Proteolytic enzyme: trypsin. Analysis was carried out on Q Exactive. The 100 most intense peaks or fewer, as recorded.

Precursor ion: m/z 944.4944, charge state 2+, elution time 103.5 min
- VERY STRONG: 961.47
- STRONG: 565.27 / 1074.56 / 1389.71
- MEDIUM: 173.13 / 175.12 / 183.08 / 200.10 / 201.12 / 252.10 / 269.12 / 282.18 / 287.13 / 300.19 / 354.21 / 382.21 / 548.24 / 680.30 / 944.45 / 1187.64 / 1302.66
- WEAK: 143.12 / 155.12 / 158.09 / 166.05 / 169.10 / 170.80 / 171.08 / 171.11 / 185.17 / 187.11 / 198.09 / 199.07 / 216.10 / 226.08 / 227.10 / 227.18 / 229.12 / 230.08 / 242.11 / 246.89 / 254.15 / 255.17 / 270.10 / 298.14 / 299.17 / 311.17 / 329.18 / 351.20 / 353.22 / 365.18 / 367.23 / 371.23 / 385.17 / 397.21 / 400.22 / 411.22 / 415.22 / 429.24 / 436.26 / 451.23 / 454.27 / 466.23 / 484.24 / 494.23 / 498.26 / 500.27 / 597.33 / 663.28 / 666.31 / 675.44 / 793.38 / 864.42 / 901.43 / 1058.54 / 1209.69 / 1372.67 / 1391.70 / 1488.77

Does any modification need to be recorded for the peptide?
No, none.

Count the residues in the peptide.
Peptide length = 17 residues.

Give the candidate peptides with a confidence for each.
AQSLVSDILPALDNFER [high, 99%]

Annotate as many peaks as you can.
y1-NH3 (158.09), int(PA) (169.10), int(SL-CO) (173.13), y1 (175.12), b2-NH3 (183.08), int(VS) (187.11), int(QS-H2O) (198.09), b2 (200.10), int(SL) (201.12), int(QS) (216.10), int(IL) (227.18), int(DI) (229.12), int(DN) (230.08), b3-H2O (269.12), b3-NH3 (270.10), int(LPA) (282.18), b3 (287.13), int(SLV) (300.19), int(QSL-H2O) (311.17), int(QSL) (329.18), b4-H2O (382.21), int(PALD) (397.21), b4 (400.22), int(LVSD) (415.22), int(SDIL) (429.24), y3 (451.23), y4-NH3 (548.24), y4 (565.27), y5-NH3 (663.28), y5 (680.30), y6 (793.38), y7 (864.42), y8 (961.47), y9 (1074.56), y10 (1187.64), y11 (1302.66), y12-NH3 (1372.67), y12 (1389.71), y13 (1488.77)

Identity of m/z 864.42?
m/z: 864.42 | Ion: y7 | Description: the last 7 residues (ALDNFER), charge 1+

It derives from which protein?
Protein GrpE (grpE, A0A0B6ANH4), residues 81 to 97.

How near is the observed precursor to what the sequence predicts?
m/z calculated: 944.4942. Resulting error: +0.2 ppm.

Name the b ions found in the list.
b2, b3 and b4.